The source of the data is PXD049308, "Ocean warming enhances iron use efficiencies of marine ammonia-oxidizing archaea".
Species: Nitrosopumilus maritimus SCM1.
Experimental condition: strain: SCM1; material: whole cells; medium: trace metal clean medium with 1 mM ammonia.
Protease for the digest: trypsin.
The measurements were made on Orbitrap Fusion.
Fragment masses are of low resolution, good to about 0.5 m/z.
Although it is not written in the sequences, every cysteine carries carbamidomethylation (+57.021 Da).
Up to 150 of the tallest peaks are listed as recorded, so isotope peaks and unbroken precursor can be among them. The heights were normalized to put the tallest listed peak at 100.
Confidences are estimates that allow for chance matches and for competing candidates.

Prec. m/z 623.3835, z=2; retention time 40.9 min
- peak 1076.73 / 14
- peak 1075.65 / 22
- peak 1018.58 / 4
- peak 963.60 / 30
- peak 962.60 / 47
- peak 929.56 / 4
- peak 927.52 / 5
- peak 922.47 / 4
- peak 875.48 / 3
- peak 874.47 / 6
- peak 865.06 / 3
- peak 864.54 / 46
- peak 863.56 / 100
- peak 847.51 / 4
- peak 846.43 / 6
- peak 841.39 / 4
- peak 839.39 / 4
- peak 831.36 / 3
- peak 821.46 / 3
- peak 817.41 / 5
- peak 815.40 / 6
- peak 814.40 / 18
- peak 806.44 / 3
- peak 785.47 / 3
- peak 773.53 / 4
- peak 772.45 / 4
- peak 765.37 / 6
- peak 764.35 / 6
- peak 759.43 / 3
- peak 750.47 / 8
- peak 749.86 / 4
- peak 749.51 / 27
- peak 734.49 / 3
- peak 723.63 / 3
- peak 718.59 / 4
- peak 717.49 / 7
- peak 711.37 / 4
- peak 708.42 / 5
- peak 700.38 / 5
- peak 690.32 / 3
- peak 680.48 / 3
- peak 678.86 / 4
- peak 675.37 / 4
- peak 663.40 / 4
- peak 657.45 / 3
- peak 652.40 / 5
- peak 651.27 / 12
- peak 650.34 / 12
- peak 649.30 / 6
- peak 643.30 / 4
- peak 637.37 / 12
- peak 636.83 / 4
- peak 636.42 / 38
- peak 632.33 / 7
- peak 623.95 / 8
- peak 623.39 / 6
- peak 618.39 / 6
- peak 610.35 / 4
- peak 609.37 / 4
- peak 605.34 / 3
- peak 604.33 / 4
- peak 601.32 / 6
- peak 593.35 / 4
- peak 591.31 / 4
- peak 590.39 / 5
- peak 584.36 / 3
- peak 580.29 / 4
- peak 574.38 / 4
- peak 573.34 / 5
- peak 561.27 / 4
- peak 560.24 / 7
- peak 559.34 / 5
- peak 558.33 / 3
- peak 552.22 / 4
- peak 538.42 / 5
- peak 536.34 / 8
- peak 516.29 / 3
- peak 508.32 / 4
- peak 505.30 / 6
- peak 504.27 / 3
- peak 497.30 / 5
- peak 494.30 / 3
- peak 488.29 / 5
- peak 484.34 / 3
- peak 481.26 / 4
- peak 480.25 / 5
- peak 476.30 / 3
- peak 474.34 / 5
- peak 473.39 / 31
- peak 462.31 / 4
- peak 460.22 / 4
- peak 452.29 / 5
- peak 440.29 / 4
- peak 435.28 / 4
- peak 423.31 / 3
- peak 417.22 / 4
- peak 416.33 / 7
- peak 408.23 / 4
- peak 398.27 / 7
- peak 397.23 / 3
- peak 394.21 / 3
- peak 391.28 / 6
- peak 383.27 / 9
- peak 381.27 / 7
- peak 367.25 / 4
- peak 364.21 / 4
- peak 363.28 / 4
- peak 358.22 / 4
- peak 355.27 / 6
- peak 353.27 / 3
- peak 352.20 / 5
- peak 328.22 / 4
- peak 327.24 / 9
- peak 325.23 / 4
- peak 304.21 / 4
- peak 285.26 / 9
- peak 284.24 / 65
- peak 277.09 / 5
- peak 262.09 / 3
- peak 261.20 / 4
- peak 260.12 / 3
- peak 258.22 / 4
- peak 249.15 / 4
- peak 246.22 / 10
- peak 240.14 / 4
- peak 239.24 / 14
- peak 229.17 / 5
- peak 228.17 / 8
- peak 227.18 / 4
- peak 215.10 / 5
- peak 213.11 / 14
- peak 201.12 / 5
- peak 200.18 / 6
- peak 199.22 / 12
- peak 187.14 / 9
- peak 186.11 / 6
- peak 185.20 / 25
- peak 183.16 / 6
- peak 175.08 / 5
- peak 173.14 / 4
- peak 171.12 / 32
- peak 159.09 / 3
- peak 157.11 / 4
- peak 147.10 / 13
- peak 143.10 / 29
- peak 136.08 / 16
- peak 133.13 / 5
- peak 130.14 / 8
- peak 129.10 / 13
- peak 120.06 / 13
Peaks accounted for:
* 147.10 = y1 +K
* 246.22 = y2 +V
* 416.33 = y4 +GI
* 473.39 = y5 +G
* 636.42 = y6 +Y
* 749.51 = y7 +L
* 863.56 = y8 +N
* 962.60 = y9 +V
* 1075.65 = y10 +L
* 171.12 = b2 +GI
* 284.24 = b3 +L
* 383.27 = b4 +V
* 497.30 = b5 +N
* 610.35 = b6 +L
* 129.10 = y1-H2O
* 228.17 = y2-H2O
* 398.27 = y4-H2O
* 593.35 = b6-NH3
* 143.10 = a2
* 355.27 = a4
* 136.08 = imm(Y)
* 474.34 = y5 M+1
* 864.54 = y8 M+1
* 963.60 = y9 M+1
* 1076.73 = y10 M+1
Best hit: GILVNLYGGIVK
Assignment confidence: 0.99
Modifications: none | Elemental formula: C59H100N14O15 | Monoisotopic mass: 1244.7493 Da | Error: +2.6 ppm | Matched intensity: 47% | Backbone bonds with an ion: 9 of 11 | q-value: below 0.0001 | Protein: Succinate--CoA ligase (ADP-forming) (Nmar_1123, A9A4P1) | Residues: 296-307 | Observed mass: 1244.752 Da | Order taken from the database: G1-I2, G9-I10